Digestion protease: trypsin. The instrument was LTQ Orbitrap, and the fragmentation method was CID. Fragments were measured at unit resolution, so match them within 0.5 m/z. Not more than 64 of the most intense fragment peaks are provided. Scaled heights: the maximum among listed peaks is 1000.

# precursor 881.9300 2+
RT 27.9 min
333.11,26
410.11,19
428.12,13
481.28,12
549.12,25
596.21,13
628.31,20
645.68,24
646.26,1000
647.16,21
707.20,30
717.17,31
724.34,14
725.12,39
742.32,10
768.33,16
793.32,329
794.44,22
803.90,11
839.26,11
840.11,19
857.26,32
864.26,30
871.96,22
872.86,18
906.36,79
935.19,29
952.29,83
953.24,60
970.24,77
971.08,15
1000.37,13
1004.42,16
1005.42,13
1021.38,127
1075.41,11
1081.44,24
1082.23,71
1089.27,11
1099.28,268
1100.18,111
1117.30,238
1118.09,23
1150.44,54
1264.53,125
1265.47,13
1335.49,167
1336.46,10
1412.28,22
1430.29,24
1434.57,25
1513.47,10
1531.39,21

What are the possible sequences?
VGATVANEDLFPSETGR (near certain, 99%)

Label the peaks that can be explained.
[(333.11, "y3"), (549.12, "y5"), (646.26, "y6"), (793.32, "y7"), (906.36, "y8"), (1021.38, "y9"), (1150.44, "y10"), (1264.53, "y11"), (1335.49, "y12"), (1434.57, "y13"), (428.12, "b5"), (742.32, "b8"), (857.26, "b9"), (970.24, "b10"), (1117.30, "b11"), (628.31, "y6-H2O"), (410.11, "b5-H2O"), (596.21, "b7-NH3"), (725.12, "b8-NH3"), (839.26, "b9-H2O"), (952.29, "b10-H2O"), (647.16, "y6 M+1"), (794.44, "y7 M+1"), (953.24, "b10-H2O M+1"), (971.08, "b10 M+1"), (1265.47, "y11 M+1"), (1336.46, "y12 M+1")]

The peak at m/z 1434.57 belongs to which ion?
m/z 1434.57 = y13; the last 13 residues (VANEDLFPSETGR), charge 1+.

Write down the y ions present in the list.
y3, y5, y6, y7, y8, y9, y10, y11, y12 and y13.

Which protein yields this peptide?
Pyridoxal phosphate-dependent aminotransferase (VNG_1524C, Q9HPQ4, Halobacterium salinarum), residues 306 to 322.

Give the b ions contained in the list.
b5, b8, b9, b10 and b11.